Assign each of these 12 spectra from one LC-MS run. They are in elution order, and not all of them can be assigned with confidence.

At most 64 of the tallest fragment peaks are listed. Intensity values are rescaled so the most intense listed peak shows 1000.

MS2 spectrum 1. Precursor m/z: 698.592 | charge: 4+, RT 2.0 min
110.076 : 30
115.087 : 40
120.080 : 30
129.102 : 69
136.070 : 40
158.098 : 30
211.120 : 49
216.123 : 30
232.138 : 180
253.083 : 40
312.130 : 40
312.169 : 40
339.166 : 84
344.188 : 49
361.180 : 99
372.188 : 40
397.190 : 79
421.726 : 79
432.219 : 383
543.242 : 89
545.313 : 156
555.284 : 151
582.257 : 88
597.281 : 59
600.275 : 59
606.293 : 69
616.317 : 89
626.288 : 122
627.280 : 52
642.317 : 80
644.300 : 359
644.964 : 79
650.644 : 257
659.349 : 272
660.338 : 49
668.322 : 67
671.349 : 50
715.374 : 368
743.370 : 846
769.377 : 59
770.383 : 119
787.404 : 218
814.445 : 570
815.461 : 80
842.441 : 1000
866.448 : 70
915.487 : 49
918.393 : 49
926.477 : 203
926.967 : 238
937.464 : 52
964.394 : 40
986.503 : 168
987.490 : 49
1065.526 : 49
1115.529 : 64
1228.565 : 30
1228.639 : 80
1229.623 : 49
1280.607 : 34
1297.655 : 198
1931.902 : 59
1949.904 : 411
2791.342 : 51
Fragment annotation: 232.138 is y2 +GR; 361.180 is y3 +E; 432.219 is y4 +A; 545.313 is y5 +L; 659.349 is y6 +N; 787.404 is y7 +Q; 986.503 is y9 +AQ; 1115.529 is y10 +E; 1228.639 is y11 +L; 1949.904 is y19; 650.644 is y19^3+; 543.242 is b5; 644.300 is b6 +T; 743.370 is b7 +V; 372.188 is b7^2+; 842.441 is b8 +V; 421.726 is b8^2+; 606.293 is b13^2+; 626.288 is b19^3+; 1280.607 is b25^2+; 642.317 is y6-17; 770.383 is y7-17; 1297.655 is y12-98; 1931.902 is y19-18; 926.477 is y19-98^2+; 1065.526 is y21-18^2+; 211.120 is b2-17; 397.190 is b4-17; 627.280 is b6-17; 715.374 is a7; 814.445 is a8; 2791.342 is parent
Leading candidate: AREGETVVPGGTGGKS(+79.97)LEAQQNLAEGR
Probability correct: 90%
Lower-ranked matches: AREGETVVPGGT(+79.97)GGKSLEAQQNLAEGR (5%)

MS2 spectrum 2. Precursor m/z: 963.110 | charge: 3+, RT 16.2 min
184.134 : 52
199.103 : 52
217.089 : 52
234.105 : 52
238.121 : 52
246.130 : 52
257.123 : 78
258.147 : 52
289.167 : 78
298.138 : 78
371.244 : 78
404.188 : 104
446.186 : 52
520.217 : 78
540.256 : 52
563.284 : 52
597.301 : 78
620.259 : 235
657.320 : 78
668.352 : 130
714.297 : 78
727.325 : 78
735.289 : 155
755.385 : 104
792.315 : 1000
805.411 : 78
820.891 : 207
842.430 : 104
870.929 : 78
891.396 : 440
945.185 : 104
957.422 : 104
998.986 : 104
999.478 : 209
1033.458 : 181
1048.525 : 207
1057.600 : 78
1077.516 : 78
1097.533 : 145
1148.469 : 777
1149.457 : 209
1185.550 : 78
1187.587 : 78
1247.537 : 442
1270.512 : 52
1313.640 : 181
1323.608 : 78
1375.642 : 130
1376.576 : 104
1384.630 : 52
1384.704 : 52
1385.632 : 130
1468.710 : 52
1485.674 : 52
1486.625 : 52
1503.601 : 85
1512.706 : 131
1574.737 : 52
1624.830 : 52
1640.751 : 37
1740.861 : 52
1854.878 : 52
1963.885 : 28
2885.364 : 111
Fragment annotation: 289.167 is y2 +NR; 404.188 is y3 +D; 620.259 is y5 +TD; 735.289 is y6 +D; 792.315 is y7 +G; 891.396 is y8 +V; 446.186 is y8^2+; 1033.458 is y10 +AA; 1148.469 is y11 +D; 1247.537 is y12 +V; 668.352 is b6; 755.385 is b7 +S; 842.430 is b8 +S; 1097.533 is b11 +PSA; 1313.640 is b13 +SE; 657.320 is b13^2+; 1512.706 is b15 +AQ; 1640.751 is b16 +Q; 820.891 is b16^2+; 1854.878 is b18 +VD; 998.986 is b20^2+ +AA; 1048.525 is b21^2+ +V; 1485.674 is y14-18; 1486.625 is y14-17; 957.422 is parent-17^3+; 257.123 is internal QQ; 298.138 is internal PEA
Leading candidate: KIEPEASSPSASEAQQVDAAVGDTDDNR
Probability correct: 99%

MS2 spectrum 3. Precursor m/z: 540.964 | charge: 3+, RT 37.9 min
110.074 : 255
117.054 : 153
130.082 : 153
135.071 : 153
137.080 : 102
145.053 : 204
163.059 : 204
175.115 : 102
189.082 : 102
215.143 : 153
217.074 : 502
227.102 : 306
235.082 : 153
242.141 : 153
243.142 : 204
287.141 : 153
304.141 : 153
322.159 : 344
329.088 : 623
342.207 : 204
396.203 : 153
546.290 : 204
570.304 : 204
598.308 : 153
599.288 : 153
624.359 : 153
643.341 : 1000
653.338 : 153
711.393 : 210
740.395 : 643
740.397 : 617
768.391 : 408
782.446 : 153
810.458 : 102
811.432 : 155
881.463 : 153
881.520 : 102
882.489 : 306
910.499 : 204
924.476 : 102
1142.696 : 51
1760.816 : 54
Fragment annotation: 546.290 is y4; 643.341 is y5 +P; 740.395 is y6 +P; 811.432 is y7 +A; 910.499 is y8 +V; 598.308 is b5; 711.393 is b6 +L; 810.458 is b7 +V; 570.304 is a5; 110.074 is imm H
Leading candidate: LPSHYLVAPPEIER
Probability correct: 90%

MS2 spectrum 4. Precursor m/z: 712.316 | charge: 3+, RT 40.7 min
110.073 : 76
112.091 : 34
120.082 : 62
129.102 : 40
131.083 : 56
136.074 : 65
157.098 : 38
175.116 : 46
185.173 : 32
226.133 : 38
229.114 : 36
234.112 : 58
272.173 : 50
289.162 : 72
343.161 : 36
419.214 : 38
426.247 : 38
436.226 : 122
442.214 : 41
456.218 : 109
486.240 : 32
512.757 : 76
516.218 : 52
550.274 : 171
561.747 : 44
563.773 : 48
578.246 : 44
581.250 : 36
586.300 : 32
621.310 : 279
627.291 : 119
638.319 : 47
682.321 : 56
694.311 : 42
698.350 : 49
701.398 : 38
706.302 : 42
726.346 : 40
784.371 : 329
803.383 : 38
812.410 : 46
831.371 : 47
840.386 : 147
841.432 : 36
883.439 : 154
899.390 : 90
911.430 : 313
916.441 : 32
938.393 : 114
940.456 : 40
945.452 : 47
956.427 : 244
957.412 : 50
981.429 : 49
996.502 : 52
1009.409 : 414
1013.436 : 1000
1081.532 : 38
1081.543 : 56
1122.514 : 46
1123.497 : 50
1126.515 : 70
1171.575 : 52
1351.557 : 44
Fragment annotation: 175.116 is y1 +R; 289.162 is y3 +GG; 436.226 is y4 +F; 550.274 is y5 +N; 621.310 is y6 +A; 784.371 is y7 +Y; 899.390 is y8 +D; 956.427 is y9 +G; 1013.436 is y10 +G; 1126.515 is y11 +L; 563.773 is y11^2+; 1009.409 is b11; 1122.514 is b12 +L; 561.747 is b12^2+; 1351.557 is b15 +GGD; 940.456 is y20-17^2+; 627.291 is b7-98; 726.346 is b8-98; 840.386 is b10-98; 911.430 is b11-98; 456.218 is b11-98^2+; 512.757 is b12-98^2+; 1081.543 is b13-98; 581.250 is b13-18^2+; 706.302 is parent-18^3+; 129.102 is internal VG-28; 157.098 is internal VG; 343.161 is internal LGGD; 120.082 is imm F; 136.074 is imm Y
Leading candidate: S(+79.97)AADRGSVGGALGGDYANFGGR
Probability correct: 55%
Lower-ranked matches: SAADRGS(+79.97)VGGALGGDYANFGGR (40%)

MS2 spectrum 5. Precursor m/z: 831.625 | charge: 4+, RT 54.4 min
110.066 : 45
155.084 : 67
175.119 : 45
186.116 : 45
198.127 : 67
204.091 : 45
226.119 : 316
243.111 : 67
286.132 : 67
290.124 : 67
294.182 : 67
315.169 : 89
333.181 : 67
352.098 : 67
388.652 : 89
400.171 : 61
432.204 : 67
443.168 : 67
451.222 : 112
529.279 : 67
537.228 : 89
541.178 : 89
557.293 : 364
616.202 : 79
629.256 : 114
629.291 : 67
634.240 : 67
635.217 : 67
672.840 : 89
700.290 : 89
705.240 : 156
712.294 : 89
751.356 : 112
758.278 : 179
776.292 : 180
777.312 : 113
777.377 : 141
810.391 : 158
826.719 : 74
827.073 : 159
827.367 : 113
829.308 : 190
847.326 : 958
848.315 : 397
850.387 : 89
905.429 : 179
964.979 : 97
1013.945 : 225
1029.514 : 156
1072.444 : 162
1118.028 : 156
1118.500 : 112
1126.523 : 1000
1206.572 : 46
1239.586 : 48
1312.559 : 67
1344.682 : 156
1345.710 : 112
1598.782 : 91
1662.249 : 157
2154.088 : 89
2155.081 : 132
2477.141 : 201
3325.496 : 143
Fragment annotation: 333.181 is y3 +EGK; 777.377 is y7; 905.429 is y8 +Q; 1344.682 is y12; 672.840 is y12^2+; 1126.523 is y21^2+; 751.356 is y21^3+; 2477.141 is y23 +PQ; 705.240 is b7; 776.292 is b8 +A; 847.326 is b9 +A; 1072.444 is b11 +PQ; 315.169 is y3-18; 557.293 is y5-18; 964.979 is y18-98^2+; 2154.088 is y21-98; 1118.028 is y21-17^2+; 616.202 is b6-18; 712.294 is b8-64; 758.278 is b8-18; 829.308 is b9-18; 827.367 is parent-17^4+; 1662.249 is parent^2+; 226.119 is internal PQ; 2155.081 is y21-98 iso1
Leading candidate: AM(+15.99)DGQDAAAPQPGAPPHPSS(+79.97)PLTQQAMELEGK
Probability correct: 65%
Lower-ranked matches: AM(+15.99)DGQDAAAPQPGAPPHPS(+79.97)SPLTQQAMELEGK (20%)

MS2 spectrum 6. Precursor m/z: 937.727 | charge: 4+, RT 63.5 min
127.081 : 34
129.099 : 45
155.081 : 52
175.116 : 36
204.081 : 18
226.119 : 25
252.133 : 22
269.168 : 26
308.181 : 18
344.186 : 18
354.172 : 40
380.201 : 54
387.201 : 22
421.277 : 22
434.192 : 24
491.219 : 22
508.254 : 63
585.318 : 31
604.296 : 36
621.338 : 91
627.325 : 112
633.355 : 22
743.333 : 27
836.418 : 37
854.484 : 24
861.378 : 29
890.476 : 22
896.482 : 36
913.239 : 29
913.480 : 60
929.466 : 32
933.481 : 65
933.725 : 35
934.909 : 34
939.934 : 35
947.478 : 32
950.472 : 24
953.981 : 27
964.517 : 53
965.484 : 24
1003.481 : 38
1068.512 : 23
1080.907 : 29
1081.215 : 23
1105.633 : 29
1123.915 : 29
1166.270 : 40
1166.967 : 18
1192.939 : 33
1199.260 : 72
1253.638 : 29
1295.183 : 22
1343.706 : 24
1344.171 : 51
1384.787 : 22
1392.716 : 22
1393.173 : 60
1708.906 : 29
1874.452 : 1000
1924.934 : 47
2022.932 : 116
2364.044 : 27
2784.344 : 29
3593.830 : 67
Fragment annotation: 175.116 is y1 +R; 387.201 is y3 +PD; 1253.638 is y11; 627.325 is y11^2+; 939.934 is y17^2+; 2022.932 is y19 +GS; 1068.512 is y20^2+ +L; 1344.171 is y25^2+; 2784.344 is y26 +P; 1166.270 is y32^3+; 3593.830 is y33 +P; 155.081 is b2 +GP; 252.133 is b3 +P; 508.254 is b5 +QQ; 621.338 is b6 +I; 836.418 is b8 +NT; 964.517 is b9 +K; 1384.787 is b13; 1924.934 is y19-98; 1295.183 is y25-98^2+; 1343.706 is y26-98^2+; 491.219 is b5-17; 947.478 is b9-17; 1708.906 is b16-17; 854.484 is b16-18^2+; 913.239 is parent-98^4+; 933.481 is parent-17^4+; 1874.452 is parent^2+; 421.277 is internal PPLL; 933.725 is parent-17^4+ iso1
Leading candidate: GPPQQINTKPPLLNNLGSASNVSS(+79.97)PIAVNSERPDR
Probability correct: 45%
Lower-ranked matches: GPPQQINTKPPLLNNLGSAS(+79.97)NVSSPIAVNSERPDR (25%); GPPQQINTKPPLLNNLGSASNVS(+79.97)SPIAVNSERPDR (15%)

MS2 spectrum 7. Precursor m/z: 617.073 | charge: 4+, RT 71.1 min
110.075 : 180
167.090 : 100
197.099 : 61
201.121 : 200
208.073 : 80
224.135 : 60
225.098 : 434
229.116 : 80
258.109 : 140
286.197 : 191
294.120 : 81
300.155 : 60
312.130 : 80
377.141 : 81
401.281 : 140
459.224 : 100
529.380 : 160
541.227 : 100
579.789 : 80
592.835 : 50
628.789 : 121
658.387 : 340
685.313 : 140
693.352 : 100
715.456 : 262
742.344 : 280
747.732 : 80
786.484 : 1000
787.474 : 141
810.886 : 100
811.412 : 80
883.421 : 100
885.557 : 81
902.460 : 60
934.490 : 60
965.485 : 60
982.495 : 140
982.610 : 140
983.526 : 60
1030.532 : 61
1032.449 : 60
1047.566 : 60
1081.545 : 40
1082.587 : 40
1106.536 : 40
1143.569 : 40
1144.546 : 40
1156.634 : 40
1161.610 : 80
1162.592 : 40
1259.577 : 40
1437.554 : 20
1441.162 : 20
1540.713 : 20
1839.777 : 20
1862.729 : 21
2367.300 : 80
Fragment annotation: 529.380 is y4; 715.456 is y6 +AD; 786.484 is y7 +A; 885.557 is y8 +V; 982.610 is y9 +P; 747.732 is y21^3+; 225.098 is b2 +SH; 312.130 is b3 +S; 541.227 is b6 +ATG; 685.313 is b13^2+; 742.344 is b14^2+ +N; 294.120 is b3-18; 579.789 is b12-98^2+; 693.352 is b14-98^2+; 258.109 is internal AAD; 300.155 is internal ADI
Leading candidate: SHSATGS(+79.97)LHGIQLNPVAADILRK
Probability correct: 70%
Lower-ranked matches: SHSAT(+79.97)GSLHGIQLNPVAADILRK (15%)

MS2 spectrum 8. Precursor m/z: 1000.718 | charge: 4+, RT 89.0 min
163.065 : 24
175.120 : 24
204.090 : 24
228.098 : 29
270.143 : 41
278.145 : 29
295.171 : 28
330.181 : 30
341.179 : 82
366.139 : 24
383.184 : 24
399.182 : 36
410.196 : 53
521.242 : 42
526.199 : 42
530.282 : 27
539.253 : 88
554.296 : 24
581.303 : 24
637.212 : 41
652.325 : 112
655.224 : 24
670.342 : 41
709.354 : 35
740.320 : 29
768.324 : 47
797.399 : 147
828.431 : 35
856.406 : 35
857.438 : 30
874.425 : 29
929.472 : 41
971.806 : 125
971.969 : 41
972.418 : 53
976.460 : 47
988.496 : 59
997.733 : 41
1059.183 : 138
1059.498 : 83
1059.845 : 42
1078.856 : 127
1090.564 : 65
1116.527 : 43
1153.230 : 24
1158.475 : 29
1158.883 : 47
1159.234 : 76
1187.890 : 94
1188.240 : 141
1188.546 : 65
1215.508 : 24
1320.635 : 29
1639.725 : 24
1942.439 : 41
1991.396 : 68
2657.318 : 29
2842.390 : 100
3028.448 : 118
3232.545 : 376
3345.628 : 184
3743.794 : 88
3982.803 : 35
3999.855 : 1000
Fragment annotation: 175.120 is y1 +R; 554.296 is y10^2+; 797.399 is y15^2+; 988.496 is y19^2+; 828.431 is y23^3+; 857.438 is y24^3+ +S; 2657.318 is y25 +S; 2842.390 is y28 +GGA; 971.806 is y29^3+ +A; 3028.448 is y30 +D; 1059.183 is y31^3+ +F; 3232.545 is y32 +G; 3345.628 is y33 +L; 1158.883 is y34^3+ +E; 1187.890 is y35^3+ +S; 526.199 is b5; 655.224 is b6 +E; 768.324 is b7 +L; 972.418 is b9 +GF; 1158.475 is b11 +DA; 1215.508 is b12 +G; 1090.564 is y10-17; 1320.635 is y25-17^2+; 3743.794 is y37-98; 228.098 is b3-98; 341.179 is b4-98; 637.212 is b6-18; 670.342 is b7-98; 874.425 is b9-98; 3999.855 is parent; 270.143 is internal PAT
Leading candidate: ASS(+79.97)LSELGFDAGGASSGFFRPVADGC(+57.02)PATPTSSAVPHRR
Probability correct: 40%
Lower-ranked matches: AS(+79.97)SLSELGFDAGGASSGFFRPVADGC(+57.02)PATPTSSAVPHRR (35%); ASSLS(+79.97)ELGFDAGGASSGFFRPVADGC(+57.02)PATPTSSAVPHRR (10%)

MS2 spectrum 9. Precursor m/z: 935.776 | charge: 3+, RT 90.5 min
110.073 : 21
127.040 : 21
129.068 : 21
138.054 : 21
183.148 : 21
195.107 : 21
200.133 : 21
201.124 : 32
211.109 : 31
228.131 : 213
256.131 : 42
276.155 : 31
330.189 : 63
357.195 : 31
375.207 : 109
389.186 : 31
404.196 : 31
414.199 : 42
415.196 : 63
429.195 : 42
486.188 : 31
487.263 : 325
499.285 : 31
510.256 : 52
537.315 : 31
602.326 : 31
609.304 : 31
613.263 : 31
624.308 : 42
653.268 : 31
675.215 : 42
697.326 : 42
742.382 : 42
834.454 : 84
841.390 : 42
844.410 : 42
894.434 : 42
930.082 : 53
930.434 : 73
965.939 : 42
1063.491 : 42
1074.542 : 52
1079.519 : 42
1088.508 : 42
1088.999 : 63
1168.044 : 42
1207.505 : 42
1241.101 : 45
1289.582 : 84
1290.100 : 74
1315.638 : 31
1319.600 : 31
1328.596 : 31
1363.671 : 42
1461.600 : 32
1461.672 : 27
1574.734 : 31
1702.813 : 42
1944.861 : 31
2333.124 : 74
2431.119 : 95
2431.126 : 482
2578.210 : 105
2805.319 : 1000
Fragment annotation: 487.263 is y5; 834.454 is y8 +PLH; 1461.672 is y14; 1574.734 is y15 +L; 965.939 is y18^2+ +LQD; 1088.508 is y21^2+ +ASS; 2431.126 is y24 +PSA; 2578.210 is y25 +F; 1289.582 is y25^2+; 228.131 is b2 +LN; 375.207 is b3 +F; 1074.542 is y11-98; 1363.671 is y14-98; 1079.519 is y21-18^2+; 2333.124 is y24-98; 211.109 is b2-17; 357.195 is b3-18; 2805.319 is parent; 256.131 is internal PSA; 414.199 is internal PSAAS; 110.073 is imm H
Leading candidate: LNFPSAASSLQDLSTTGNS(+79.97)PLHPSAGR
Probability correct: 85%

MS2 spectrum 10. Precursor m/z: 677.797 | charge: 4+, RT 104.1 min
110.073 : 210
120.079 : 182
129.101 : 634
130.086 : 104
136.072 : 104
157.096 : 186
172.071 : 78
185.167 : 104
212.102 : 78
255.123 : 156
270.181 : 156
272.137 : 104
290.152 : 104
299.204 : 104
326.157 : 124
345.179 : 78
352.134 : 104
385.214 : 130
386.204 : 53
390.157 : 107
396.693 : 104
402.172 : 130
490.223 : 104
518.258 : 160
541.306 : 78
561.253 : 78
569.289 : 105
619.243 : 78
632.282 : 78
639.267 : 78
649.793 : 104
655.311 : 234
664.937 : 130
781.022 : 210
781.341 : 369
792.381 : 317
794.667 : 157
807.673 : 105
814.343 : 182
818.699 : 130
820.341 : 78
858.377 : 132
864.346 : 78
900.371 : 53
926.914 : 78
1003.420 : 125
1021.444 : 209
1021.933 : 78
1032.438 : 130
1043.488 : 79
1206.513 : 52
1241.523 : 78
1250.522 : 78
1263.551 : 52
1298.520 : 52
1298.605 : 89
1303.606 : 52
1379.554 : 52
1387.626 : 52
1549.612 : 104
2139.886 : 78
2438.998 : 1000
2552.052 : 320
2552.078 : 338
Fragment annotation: 518.258 is y4; 655.311 is y5 +H; 792.381 is y6 +H; 396.693 is y6^2+; 1021.444 is y9 +GGD; 1241.523 is y11 +GY; 664.937 is y18^3+; 2139.886 is y19 +F; 794.667 is y23^3+; 2438.998 is y24 +G; 2552.078 is y25 +L; 157.096 is b2 +GV; 270.181 is b3 +L; 130.086 is y1-17; 386.204 is y3-17; 1003.420 is y9-18; 864.346 is b19-17^2+; 129.101 is a2; 172.071 is internal GGG; 272.137 is internal DR; 290.152 is internal AFA; 110.073 is imm H; 120.079 is imm F
Leading candidate: GVLGGGGAFADRS(+79.97)GQGGYGGDHHDQQK
Probability correct: 85%

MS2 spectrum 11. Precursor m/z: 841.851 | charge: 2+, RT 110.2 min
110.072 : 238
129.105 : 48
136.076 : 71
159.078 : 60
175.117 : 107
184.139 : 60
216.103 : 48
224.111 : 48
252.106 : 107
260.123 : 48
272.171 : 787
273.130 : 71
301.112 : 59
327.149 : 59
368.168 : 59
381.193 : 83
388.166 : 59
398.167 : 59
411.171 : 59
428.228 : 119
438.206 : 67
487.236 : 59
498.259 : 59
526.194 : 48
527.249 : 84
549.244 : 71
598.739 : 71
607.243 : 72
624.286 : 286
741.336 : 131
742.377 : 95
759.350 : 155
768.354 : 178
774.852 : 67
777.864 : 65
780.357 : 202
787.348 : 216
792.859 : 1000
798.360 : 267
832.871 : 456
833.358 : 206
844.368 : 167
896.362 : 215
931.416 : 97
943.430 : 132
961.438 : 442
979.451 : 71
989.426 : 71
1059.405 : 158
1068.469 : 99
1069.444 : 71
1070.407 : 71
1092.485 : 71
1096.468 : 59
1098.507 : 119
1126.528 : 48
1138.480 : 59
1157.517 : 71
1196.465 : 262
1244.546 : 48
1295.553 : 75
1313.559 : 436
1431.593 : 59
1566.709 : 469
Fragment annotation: 175.117 is y1 +R; 272.171 is y2 +P; 526.194 is y4 +SS(+79.97); 896.362 is y8; 1059.405 is y9 +Y; 1196.465 is y10 +H; 598.739 is y10^2+; 1295.553 is y11 +V; 388.166 is b4; 487.236 is b5 +V; 624.286 is b6 +H; 787.348 is b7 +Y; 844.368 is b8 +G; 1157.517 is b11 +PSE; 1244.546 is b12 +S; 428.228 is y4-98; 411.171 is y7-18^2+; 798.360 is y8-98; 961.438 is y9-98; 1098.507 is y10-98; 1313.559 is b13-98; 792.859 is parent-98^2+; 110.072 is imm H; 136.076 is imm Y
Leading candidate: WGSGVHYGPSESS(+79.97)PR
Probability correct: 95%

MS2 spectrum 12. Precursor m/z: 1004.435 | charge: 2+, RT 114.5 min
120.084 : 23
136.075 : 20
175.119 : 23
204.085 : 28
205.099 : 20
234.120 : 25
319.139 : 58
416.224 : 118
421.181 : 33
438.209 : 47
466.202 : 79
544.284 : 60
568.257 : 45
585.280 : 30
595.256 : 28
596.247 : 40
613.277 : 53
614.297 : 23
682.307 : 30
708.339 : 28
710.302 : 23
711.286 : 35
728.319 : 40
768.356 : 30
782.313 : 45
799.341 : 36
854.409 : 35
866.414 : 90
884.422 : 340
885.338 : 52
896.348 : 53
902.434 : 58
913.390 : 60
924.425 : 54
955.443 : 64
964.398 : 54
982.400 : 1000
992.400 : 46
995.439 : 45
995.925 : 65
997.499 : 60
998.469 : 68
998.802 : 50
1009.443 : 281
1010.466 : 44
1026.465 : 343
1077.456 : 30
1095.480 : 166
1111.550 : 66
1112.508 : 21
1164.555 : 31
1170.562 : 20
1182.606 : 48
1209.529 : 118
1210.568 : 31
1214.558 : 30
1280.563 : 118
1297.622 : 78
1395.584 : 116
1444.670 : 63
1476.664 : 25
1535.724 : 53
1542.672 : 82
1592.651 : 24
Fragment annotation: 175.119 is y1 +R; 416.224 is y4 +GPS; 544.284 is y6 +GA; 711.286 is y7 +S(+79.97); 885.338 is y9 +SS; 982.400 is y10 +P; 1095.480 is y11 +L; 1209.529 is y12 +N; 1280.563 is y13 +A; 1395.584 is y14 +D; 1542.672 is y15 +F; 205.099 is b2 +GF; 319.139 is b3 +N; 466.202 is b4 +F; 613.277 is b5 +F; 799.341 is b7 +DA; 913.390 is b8 +N; 1026.465 is b9 +L; 1210.568 is b11 +PS; 1592.651 is b15; 884.422 is y10-98; 964.398 is y10-18; 997.499 is y11-98; 1077.456 is y11-18; 1111.550 is y12-98; 1182.606 is y13-98; 1297.622 is y14-98; 1444.670 is y15-98; 595.256 is b5-18; 596.247 is b5-17; 710.302 is b6-18; 782.313 is b7-17; 896.348 is b8-17; 1009.443 is b9-17; 585.280 is a5; 998.469 is a9; 955.443 is parent-98^2+; 995.439 is parent-18^2+; 995.925 is parent-17^2+
Leading candidate: GFNFFDANLPSSS(+79.97)GAGPSR
Probability correct: 75%
Lower-ranked matches: GFNFFDANLPSS(+79.97)SGAGPSR (15%); GFNFFDANLPS(+79.97)SSGAGPSR (10%)

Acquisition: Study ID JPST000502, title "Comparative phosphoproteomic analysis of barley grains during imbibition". Experimental condition: organism: Hordeum vulgare; strain: Golden Promise; material: embryo; extract: phosphopeptide enrichment (HAMMOC, titania). Enzyme: trypsin. Analysis was carried out on TripleTOF 5600.